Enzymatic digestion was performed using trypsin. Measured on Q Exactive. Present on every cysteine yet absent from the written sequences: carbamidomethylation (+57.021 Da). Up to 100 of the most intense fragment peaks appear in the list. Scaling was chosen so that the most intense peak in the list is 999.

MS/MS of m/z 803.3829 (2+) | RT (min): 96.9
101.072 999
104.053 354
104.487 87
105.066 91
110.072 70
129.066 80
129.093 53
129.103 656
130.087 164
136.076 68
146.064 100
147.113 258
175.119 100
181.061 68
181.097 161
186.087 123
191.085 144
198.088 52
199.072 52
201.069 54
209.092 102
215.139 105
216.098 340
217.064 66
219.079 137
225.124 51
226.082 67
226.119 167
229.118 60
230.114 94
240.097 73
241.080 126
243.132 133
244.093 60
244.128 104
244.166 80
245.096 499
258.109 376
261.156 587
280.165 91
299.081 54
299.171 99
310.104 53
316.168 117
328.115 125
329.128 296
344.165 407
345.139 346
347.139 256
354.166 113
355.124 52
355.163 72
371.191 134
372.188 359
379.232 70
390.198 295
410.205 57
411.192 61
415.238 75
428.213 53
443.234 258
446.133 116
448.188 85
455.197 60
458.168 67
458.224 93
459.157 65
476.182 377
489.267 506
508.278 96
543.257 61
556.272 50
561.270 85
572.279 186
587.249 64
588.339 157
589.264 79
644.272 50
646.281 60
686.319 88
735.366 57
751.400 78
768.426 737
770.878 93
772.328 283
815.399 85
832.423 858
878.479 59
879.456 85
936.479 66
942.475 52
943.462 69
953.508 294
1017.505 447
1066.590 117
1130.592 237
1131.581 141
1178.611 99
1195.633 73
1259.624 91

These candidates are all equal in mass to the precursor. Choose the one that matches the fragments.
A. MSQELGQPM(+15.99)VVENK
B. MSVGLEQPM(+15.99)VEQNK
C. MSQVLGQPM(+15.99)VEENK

A fits best.

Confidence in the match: almost certain, 99%
Annotation:
m/z 147.11: y1
m/z 261.16: y2
m/z 390.20: y3
m/z 489.27: y4
m/z 588.34: y5
m/z 735.37: y6
m/z 832.42: y7
m/z 1017.51: y9
m/z 1130.59: y10
m/z 1259.62: y11
m/z 219.08: b2
m/z 347.14: b3
m/z 476.18: b4
m/z 589.26: b5
m/z 646.28: b6
m/z 129.10: y1-18
m/z 130.09: y1-17
m/z 244.13: y2-17
m/z 372.19: y3-18
m/z 768.43: y7-64
m/z 815.40: y7-17
m/z 942.48: y8-18
m/z 943.46: y8-17
m/z 953.51: y9-64
m/z 1066.59: y10-64
m/z 1195.63: y11-64
m/z 201.07: b2-18
m/z 329.13: b3-18
m/z 458.17: b4-18
m/z 459.16: b4-17
m/z 191.09: a2
m/z 448.19: a4
m/z 561.27: a5
m/z 299.17: LGQ internal
m/z 344.17: PM(+15.99)V internal
m/z 345.14: SQE internal
m/z 371.19: QEL internal
m/z 428.21: QELG internal
m/z 443.23: PM(+15.99)VV internal
m/z 458.22: SQEL internal
m/z 572.28: PM(+15.99)VVE internal
m/z 686.32: PM(+15.99)VVEN internal
m/z 101.07: Imm-Q
m/z 104.05: Imm-M